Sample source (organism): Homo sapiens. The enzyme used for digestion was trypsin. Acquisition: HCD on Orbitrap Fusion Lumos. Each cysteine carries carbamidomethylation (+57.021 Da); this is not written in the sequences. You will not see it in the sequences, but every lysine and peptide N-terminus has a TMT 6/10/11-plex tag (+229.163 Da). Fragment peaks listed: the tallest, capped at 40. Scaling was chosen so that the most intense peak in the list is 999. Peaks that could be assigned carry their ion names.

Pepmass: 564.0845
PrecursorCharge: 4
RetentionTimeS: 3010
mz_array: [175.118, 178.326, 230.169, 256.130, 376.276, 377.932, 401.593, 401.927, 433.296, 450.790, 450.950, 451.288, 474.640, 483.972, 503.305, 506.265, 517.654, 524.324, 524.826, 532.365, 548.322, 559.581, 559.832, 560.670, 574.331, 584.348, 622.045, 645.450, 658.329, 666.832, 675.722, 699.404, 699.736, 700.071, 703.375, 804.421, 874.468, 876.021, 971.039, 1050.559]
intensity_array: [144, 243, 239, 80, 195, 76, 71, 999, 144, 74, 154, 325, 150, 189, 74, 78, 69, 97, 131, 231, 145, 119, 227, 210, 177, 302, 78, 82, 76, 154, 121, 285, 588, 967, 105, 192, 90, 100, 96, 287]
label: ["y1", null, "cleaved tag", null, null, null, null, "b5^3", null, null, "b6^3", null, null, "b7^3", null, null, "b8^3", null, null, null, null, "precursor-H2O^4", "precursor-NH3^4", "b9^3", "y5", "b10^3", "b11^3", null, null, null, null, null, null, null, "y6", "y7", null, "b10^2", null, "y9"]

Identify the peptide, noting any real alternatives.
1) KSGKDFVTEALQSR | 99%

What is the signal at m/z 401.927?
Assignment for m/z 401.927: b5^3, i.e. the first 5 residues (KSGKD), charge 3+.

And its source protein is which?
Phosphomevalonate kinase (PMVK, Q15126), residues 19 to 32.